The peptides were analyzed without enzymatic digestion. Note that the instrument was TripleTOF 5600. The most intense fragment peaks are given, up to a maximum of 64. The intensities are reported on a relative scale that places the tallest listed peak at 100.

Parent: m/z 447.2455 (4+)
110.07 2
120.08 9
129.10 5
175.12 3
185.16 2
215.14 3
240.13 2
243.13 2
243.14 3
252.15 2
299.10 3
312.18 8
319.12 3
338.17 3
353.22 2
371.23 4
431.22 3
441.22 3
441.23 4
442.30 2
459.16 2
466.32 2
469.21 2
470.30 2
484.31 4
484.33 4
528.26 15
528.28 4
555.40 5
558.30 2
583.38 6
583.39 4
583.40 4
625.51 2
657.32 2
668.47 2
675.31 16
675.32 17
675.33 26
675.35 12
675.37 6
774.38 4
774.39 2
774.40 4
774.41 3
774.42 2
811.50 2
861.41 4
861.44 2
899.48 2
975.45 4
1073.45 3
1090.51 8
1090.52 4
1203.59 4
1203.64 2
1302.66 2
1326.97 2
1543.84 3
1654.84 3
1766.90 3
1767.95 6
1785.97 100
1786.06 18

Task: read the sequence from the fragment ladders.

The precursor sits at m/z 447.2455 with charge 4+, so the neutral mass is 1784.953 Da.

From the C-terminus, the y series, with water plus one proton (19.018) as its origin:
y1 175.12: +156.10 = R
y2 312.18: +137.06 = H
y3 441.22: +129.04 = E
y4 528.26: +87.04 = S
y5 675.32: +147.06 = F
y6 774.39: +99.07 = V
y7 861.41: +87.02 = S
y8 975.45: +114.04 = N
Remaining mass between the last y ion and MH+: 810.51 = an unresolved gap

b ions: N-terminus first, starting mass one proton (1.007):
b2 243.14: +242.13 = maybe E + L/I, or K + N; order not shown
b3 371.23: +128.09 = K
b4 484.31: +113.08 = L/I
b5 583.38: +99.07 = V
b7 811.50: +228.12 = maybe D + L/I, or E + V; order not shown

That gives <242.13>KLV<228.12>NSVFSEHR; these steps do not settle the rest. L is written for L/I.

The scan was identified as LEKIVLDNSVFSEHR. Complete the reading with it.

- LE: calculated 242.127, observed 242.13
- LD: calculated 228.111, observed 228.12
The peptide's calculated mass is 1784.942 Da.

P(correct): 0.99
Marked peaks:
- 120.08: imm(F)
- 175.12: y1
- 215.14: a2
- 243.14: b2
- 312.18: y2
- 353.22: b3-H2O
- 371.23: b3
- 431.22: y7 2+
- 441.22: y3
- 484.31: b4
- 528.26: y4
- 558.30: y14 3+
- 583.38: b5
- 657.32: y5-H2O
- 675.32: y5
- 774.39: y6
- 811.50: b7
- 861.41: y7
- 975.45: y8
- 1073.45: y9-NH3
- 1090.51: y9
- 1203.59: y10
- 1302.66: y11
- 1543.84: y13
- 1654.84: y14-H2O
- 1785.97: precursor